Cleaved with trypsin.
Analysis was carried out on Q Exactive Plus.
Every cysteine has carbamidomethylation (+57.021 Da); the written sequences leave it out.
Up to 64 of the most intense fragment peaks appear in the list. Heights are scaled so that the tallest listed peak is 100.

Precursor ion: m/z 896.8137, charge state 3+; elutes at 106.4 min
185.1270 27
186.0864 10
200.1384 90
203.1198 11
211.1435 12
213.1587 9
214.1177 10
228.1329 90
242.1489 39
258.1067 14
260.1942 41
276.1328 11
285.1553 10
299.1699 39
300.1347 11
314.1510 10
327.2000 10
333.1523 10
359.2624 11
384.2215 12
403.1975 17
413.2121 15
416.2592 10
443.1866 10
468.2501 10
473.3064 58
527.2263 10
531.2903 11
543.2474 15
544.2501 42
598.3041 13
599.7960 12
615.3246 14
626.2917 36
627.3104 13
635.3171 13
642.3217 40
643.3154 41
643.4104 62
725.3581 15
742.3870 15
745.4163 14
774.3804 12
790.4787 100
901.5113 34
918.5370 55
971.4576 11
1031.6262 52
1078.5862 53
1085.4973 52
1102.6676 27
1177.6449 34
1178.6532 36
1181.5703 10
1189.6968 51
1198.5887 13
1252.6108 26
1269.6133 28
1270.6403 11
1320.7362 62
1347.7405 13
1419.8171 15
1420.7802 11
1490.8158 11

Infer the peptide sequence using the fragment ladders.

Precursor m/z = 896.8137, charge = 3+, neutral mass = 2687.419 Da.

y ladder, starting at 19.018 for water plus a proton, read from the C-terminus:
y2 260.1942: +241.1764 = a gap, perhaps K + L/I
y3 359.2624: +99.0682 = V
y4 473.3064: +114.0440 = N
y6 643.4104: +170.1040 = a gap, perhaps A + V, or G + L/I
y7 790.4787: +147.0683 = F
y8 918.5370: +128.0583 = Q
y9 1031.6262: +113.0892 = L/I
y10 1102.6676: +71.0414 = A
y11 1189.6968: +87.0292 = S
y12 1320.7362: +131.0394 = M
y13 1419.8171: +99.0809 = V
Last y ion to MH+: 1268.61 = a gap, left open

b series read N-terminus first; origin at a proton (1.007):
b2 228.1329: +227.1256 = a gap, perhaps A + R, or L/I + N, or Q + V
b3 299.1699: +71.0370 = A
b4 413.2121: +114.0422 = N
b5 544.2501: +131.0380 = M
b6 643.3154: +99.0653 = V
b7 742.3870: +99.0716 = V
b 1085.4973: +343.1103 = a gap, left open
b 1198.5887: +113.0914 = L/I
b 1269.6133: +71.0246 = A

Reading, N- to C-terminus: [gap 227.1256]ANMVV[gap 343.1103]LAVMSALQF[gap 170.1040]NV[gap 241.1764] (unresolved stretches are given as masses). L is written for L/I.

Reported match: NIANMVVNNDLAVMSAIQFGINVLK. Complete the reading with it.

227.1256: NI, 227.127 by calculation
343.1103: NND, 343.113 by calculation
170.1040: GI, 170.106 by calculation
241.1764: LK, 241.179 by calculation
Peptide mass: 2687.414 Da (calculated).

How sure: 0.99
Matched peaks: 790.4787 = y(7); 200.1384 = a(2); 228.1329 = b(2); 1320.7362 = y(12); 643.4104 = y(6); 473.3064 = y(4); 918.5370 = y(8); 1031.6262 = y(9); 1085.4973 = b(10); 1189.6968 = y(11); 544.2501 = b(5); 643.3154 = b(6); 260.1942 = y(2); 299.1699 = b(3); 242.1489 = internal-IQ; 626.2917 = b(6)-NH3; 901.5113 = y(8)-NH3; 1269.6133 = b(12); 1102.6676 = y(10); 185.1270 = internal-IA; 1252.6108 = b(12)-NH3; 403.1975 = internal-MSAI; 742.3870 = b(7); 413.2121 = b(4); 725.3581 = b(7)-NH3; 1419.8171 = y(13); 615.3246 = a(6); 1198.5887 = b(11); 384.2215 = internal-GINV; 1490.8158 = y(14); 359.2624 = y(3); 276.1328 = internal-QF; 527.2263 = b(5)-NH3; 186.0864 = internal-AN; 443.1866 = internal-VNND; 327.2000 = internal-INV; 285.1553 = internal-GIN; 214.1177 = internal-VN; 333.1523 = internal-QFG; 1181.5703 = b(11)-NH3; 213.1587 = internal-VL